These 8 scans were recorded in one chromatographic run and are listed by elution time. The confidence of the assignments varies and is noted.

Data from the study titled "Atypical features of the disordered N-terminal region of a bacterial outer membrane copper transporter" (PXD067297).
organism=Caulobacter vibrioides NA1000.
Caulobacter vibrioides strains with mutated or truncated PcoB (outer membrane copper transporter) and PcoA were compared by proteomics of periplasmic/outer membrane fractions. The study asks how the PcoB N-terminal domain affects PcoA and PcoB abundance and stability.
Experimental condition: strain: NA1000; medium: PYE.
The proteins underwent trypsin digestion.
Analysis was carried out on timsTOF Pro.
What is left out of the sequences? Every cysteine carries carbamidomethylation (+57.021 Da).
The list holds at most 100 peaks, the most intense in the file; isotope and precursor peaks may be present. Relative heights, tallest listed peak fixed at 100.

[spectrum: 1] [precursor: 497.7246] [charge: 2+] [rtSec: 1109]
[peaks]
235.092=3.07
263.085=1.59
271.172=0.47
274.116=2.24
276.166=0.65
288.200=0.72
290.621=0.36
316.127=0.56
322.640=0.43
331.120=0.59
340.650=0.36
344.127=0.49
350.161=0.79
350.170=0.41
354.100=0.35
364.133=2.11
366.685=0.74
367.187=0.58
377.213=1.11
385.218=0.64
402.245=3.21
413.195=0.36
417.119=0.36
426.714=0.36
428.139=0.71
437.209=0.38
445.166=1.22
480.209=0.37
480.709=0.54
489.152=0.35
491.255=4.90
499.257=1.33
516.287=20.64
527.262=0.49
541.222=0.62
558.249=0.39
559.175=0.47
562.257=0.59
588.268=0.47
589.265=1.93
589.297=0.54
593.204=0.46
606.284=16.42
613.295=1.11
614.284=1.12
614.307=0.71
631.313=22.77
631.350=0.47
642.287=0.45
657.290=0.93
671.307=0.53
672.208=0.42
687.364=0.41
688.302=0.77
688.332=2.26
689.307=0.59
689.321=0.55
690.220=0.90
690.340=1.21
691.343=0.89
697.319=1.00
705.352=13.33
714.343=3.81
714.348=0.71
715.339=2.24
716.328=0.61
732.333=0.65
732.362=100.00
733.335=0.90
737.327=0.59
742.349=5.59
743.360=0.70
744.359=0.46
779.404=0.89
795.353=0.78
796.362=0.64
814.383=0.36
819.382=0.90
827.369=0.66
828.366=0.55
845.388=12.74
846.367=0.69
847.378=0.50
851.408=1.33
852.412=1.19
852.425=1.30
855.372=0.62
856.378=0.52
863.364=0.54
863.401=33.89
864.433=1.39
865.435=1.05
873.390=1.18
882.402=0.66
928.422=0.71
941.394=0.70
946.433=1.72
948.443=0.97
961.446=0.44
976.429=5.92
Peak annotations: 235.092 -> a2 | 263.085 -> b2 | 271.172 -> y2-17 | 288.200 -> y2 | 364.133 -> b3 | 366.685 -> y6(2+) | 367.187 -> y6(2+) iso1 | 385.218 -> y3-17 | 402.245 -> y3 | 445.166 -> internal-TDNN | 516.287 -> y4 | 593.204 -> b5 | 614.284 -> y5-17 | 631.313 -> y5 | 690.220 -> b6-17 | 714.343 -> y6-18 | 732.362 -> y6 | 845.388 -> y7-18 | 846.367 -> y7-17 | 863.401 -> y7
Best match: MMTDNNIR
Certainty: 99%
Elemental formula: C38H67N13O14S2
Monoisotopic mass: 993.4372 Da
Measured neutral mass: 993.435 Da

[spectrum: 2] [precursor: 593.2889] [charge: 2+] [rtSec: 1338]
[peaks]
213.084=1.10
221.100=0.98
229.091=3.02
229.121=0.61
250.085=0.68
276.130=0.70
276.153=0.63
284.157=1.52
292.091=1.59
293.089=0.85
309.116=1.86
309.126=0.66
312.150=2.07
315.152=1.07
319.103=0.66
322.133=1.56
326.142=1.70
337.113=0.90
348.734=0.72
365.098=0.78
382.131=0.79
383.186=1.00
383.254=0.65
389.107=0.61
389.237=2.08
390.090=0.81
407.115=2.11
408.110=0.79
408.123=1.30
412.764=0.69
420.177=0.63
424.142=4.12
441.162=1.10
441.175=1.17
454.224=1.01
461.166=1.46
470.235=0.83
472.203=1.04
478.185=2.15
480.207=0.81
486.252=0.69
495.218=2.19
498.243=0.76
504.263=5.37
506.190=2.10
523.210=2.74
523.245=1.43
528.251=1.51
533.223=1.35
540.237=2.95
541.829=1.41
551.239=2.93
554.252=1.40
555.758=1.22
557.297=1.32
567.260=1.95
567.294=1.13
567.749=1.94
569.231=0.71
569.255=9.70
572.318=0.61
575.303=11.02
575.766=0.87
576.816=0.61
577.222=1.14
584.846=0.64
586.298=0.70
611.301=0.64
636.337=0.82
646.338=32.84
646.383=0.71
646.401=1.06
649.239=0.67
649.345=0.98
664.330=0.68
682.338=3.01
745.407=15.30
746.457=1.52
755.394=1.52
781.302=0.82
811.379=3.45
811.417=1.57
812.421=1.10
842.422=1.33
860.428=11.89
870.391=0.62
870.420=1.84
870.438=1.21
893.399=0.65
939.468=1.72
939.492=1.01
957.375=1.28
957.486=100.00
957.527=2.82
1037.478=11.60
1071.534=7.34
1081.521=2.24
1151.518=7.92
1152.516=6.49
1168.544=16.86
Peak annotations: 213.084 -> internal-PD | 229.091 -> b2 | 276.153 -> y2 | 309.116 -> b3-17 | 326.142 -> b3 | 389.237 -> y3 | 424.142 -> b4-17 | 441.175 -> b4 | 454.224 -> internal-PDVAA | 470.235 -> y9-18(2+) | 486.252 -> y4-18 | 504.263 -> y4 | 523.210 -> b5-17 | 540.237 -> b5 | 557.297 -> y5-18 | 569.255 -> internal-PDVAAD | 575.303 -> y5 | 646.338 -> y6 | 745.407 -> y7 | 842.422 -> y8-18 | 860.428 -> y8 | 893.399 -> b9-17 | 939.468 -> y9-18 | 957.486 -> y9 | 1071.534 -> y10
Best match: NNPDVAADIEK
Certainty: 99%
Elemental formula: C49H80N14O20
Monoisotopic mass: 1184.5673 Da
Measured neutral mass: 1184.563 Da

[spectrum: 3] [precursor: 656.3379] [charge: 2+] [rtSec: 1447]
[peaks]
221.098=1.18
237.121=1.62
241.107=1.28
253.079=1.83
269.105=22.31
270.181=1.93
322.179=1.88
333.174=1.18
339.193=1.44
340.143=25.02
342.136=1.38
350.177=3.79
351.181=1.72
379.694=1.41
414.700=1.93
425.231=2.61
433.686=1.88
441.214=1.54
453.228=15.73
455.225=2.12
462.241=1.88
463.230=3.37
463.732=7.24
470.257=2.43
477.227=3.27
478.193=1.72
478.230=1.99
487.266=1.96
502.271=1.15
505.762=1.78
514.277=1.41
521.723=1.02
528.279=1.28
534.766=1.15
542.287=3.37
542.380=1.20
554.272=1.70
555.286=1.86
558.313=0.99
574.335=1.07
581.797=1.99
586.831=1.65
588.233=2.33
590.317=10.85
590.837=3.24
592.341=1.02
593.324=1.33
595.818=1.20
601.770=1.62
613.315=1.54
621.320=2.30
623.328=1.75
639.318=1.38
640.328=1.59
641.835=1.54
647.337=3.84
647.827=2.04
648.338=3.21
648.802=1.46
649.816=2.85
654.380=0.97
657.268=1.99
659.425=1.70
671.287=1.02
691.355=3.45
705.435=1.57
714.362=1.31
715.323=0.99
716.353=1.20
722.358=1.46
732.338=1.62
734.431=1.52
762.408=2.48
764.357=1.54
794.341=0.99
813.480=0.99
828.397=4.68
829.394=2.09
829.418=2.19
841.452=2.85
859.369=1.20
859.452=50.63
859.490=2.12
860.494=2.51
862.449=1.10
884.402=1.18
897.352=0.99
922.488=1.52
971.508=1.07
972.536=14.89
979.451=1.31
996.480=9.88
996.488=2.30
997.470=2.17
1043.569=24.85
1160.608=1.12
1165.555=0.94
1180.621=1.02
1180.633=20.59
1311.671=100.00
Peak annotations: 241.107 -> a2 | 269.105 -> b2 | 333.174 -> y3 | 340.143 -> b3 | 425.231 -> a4 | 453.228 -> b4 | 477.227 -> y5 | 478.230 -> y5 iso1 | 590.317 -> y6 | 593.324 -> a6 | 621.320 -> b6 | 647.337 -> parent-18(2+) | 647.827 -> parent-17(2+) | 691.355 -> y7 | 722.358 -> b7 | 762.408 -> y8 | 841.452 -> y9-18 | 859.452 -> y9 | 922.488 -> b9 | 972.536 -> y10 | 1043.569 -> y11 | 1165.555 -> b12 | 1180.633 -> y12 | 1311.671 -> parent
Best match: MHALPATLSGGEK
Certainty: 99%
Elemental formula: C56H94N16O18S
Monoisotopic mass: 1310.6653 Da
Measured neutral mass: 1310.661 Da

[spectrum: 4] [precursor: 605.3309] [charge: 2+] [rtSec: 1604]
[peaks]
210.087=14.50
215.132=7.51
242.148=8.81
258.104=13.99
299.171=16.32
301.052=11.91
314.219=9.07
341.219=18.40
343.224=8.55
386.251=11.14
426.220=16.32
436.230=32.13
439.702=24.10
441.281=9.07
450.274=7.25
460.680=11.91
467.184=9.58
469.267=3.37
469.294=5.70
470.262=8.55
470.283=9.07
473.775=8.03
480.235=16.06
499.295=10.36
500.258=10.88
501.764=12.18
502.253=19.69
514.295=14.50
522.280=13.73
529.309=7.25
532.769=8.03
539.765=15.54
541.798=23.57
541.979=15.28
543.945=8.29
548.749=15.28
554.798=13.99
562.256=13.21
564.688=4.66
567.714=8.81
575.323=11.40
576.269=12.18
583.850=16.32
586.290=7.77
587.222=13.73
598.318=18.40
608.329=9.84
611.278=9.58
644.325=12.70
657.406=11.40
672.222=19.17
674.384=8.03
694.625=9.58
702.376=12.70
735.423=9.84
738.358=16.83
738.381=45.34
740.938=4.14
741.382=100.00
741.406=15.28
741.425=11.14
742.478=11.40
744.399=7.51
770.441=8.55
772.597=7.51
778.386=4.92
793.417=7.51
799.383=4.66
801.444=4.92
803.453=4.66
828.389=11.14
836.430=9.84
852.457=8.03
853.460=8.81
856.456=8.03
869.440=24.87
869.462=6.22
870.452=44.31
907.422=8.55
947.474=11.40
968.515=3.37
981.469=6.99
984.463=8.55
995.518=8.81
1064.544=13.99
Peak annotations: 242.148 -> b3 | 341.219 -> b4 | 426.220 -> y8-18(2+) | 441.281 -> a5 | 469.267 -> b5 | 529.309 -> y5 | 644.325 -> y6 | 738.381 -> b8 | 741.382 -> y7 | 869.440 -> y8 | 968.515 -> y9
Best match: AGLVQPDGSIPR
Certainty: 99%
Elemental formula: C52H88N16O17
Monoisotopic mass: 1208.6513 Da
Measured neutral mass: 1208.647 Da

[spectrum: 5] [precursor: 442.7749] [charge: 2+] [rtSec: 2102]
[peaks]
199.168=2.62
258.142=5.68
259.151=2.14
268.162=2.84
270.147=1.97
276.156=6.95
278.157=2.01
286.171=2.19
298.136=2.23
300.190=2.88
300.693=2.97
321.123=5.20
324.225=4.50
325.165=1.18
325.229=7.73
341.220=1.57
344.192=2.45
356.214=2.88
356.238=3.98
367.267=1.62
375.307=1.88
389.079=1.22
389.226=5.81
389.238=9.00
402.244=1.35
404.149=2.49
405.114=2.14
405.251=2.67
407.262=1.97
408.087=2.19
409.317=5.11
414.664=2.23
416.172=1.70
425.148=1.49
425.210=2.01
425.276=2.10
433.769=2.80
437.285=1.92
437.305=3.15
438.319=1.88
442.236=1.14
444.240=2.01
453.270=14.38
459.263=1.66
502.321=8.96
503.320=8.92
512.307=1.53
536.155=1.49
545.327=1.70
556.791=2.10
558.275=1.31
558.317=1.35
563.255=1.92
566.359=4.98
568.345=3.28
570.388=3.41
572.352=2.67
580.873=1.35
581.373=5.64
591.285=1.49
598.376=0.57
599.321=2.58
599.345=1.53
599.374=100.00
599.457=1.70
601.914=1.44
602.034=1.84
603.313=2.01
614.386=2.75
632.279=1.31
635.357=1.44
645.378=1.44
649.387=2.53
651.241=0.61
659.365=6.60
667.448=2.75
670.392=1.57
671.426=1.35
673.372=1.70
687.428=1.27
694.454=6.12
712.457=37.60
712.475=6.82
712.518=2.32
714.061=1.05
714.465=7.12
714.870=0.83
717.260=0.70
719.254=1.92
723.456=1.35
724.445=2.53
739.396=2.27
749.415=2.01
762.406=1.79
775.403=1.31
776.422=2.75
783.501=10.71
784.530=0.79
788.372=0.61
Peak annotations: 258.142 -> y2-18 | 268.162 -> b3-18 | 276.156 -> y2 | 300.190 -> y5(2+) | 324.225 -> internal-LPL | 356.214 -> internal-LLE | 389.238 -> y3 | 433.769 -> parent-18(2+) | 453.270 -> internal-PLLE | 502.321 -> y4 | 599.374 -> y5 | 712.457 -> y6 | 783.501 -> y7
Best match: TALPLLEK
Certainty: 99%
Elemental formula: C41H73N9O12
Monoisotopic mass: 883.5379 Da
Measured neutral mass: 883.535 Da

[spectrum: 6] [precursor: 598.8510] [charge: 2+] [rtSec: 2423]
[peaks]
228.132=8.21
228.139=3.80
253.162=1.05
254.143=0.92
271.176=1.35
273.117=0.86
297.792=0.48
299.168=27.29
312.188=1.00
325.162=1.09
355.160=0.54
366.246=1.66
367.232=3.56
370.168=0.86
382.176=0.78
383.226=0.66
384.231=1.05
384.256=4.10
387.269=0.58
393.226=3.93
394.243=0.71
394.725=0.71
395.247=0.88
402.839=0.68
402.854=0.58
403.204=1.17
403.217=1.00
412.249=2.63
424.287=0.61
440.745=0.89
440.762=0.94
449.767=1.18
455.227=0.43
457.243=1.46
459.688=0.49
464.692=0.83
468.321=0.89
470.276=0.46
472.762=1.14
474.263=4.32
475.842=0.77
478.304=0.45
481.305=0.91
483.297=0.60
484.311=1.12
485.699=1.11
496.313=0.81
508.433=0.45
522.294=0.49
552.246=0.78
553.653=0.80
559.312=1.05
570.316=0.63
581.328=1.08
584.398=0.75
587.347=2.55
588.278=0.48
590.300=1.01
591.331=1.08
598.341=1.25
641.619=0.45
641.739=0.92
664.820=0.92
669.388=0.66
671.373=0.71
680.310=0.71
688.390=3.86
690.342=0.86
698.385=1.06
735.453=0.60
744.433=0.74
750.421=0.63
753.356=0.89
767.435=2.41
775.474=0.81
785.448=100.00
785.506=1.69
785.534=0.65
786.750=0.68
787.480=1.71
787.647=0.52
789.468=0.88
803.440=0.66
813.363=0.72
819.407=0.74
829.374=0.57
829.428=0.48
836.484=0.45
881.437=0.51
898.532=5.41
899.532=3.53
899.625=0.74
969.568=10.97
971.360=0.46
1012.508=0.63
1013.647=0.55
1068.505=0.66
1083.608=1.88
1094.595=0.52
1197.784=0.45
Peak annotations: 228.132 -> b2 | 271.176 -> a3 | 299.168 -> b3 | 393.226 -> y7(2+) | 394.243 -> b4-18 | 412.249 -> b4 | 449.767 -> y8(2+) | 688.390 -> b7-17 | 785.448 -> y7 | 898.532 -> y8 | 899.532 -> y8 iso1 | 969.568 -> y9
Best match: NLALVHGFAVR
Certainty: 80%
Measured neutral mass: 1195.687 Da

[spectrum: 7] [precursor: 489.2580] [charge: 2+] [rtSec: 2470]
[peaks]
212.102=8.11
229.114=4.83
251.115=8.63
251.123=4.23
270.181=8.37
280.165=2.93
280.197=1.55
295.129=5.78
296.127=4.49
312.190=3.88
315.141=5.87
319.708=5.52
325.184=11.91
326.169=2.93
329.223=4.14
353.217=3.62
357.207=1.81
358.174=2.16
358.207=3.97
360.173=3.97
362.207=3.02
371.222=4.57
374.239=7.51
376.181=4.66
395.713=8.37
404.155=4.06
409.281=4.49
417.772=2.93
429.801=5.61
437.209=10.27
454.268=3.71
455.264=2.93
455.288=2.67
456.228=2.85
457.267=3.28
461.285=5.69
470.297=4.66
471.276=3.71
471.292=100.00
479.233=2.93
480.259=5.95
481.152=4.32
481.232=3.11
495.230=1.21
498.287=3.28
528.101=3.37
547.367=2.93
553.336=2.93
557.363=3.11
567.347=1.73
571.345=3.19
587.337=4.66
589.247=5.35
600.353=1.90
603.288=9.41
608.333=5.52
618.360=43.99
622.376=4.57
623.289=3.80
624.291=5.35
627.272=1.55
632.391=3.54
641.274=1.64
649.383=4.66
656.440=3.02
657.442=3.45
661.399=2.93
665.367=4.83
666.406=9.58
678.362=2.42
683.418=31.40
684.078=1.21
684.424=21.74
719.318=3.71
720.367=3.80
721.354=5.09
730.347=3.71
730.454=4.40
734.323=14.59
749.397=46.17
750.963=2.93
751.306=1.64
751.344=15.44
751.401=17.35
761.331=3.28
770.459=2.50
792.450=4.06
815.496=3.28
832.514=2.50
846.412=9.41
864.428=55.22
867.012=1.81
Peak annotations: 212.102 -> internal-PN | 325.184 -> internal-PNL | 374.239 -> y3 | 454.268 -> y4-17 | 471.292 -> y4 | 618.360 -> y5 | 749.397 -> y6 | 846.412 -> y7-18 | 864.428 -> y7
Best match: LDMFPNLK
Certainty: 99%
Elemental formula: C45H72N10O12S
Monoisotopic mass: 976.5052 Da
Measured neutral mass: 976.501 Da

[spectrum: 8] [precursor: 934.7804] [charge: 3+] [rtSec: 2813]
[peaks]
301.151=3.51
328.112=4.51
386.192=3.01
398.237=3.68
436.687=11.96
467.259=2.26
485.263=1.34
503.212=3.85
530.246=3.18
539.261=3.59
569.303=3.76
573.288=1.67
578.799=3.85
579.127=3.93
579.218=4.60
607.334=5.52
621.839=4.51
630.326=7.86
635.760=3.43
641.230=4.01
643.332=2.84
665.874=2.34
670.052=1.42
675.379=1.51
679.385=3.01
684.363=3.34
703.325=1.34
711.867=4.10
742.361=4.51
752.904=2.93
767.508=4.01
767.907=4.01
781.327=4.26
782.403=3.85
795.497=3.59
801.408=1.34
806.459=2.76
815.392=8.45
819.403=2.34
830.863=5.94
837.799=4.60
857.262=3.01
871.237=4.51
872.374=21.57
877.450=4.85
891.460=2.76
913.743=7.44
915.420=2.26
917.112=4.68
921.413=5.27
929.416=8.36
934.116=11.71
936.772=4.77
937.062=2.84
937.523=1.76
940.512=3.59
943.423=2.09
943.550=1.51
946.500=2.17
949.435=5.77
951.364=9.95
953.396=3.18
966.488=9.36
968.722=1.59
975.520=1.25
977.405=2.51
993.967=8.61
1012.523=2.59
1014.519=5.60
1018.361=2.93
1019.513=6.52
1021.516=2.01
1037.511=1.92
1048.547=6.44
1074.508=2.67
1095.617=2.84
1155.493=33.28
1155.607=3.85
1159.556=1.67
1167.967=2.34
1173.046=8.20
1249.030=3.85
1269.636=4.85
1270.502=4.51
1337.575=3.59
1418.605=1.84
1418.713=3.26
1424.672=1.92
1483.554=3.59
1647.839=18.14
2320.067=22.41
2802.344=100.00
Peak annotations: 328.112 -> internal-DPD | 436.687 -> y8(2+) | 467.259 -> b6-18 | 485.263 -> b6 | 635.760 -> y12(2+) | 684.363 -> b15-18(2+) | 781.327 -> y15(2+) | 830.863 -> y16(2+) | 872.374 -> y8 | 943.423 -> y9 | 946.500 -> b10 | 1014.519 -> b21(2+) | 1155.493 -> y11 | 1173.046 -> b24(2+) | 1270.502 -> y12 | 1647.839 -> b17
Best match: AGGLSVDAFKPVVSGFDPDAPDDSDPAR
Certainty: 90%
Elemental formula: C122H184N32O44
Monoisotopic mass: 2801.3144 Da
Measured neutral mass: 2801.319 Da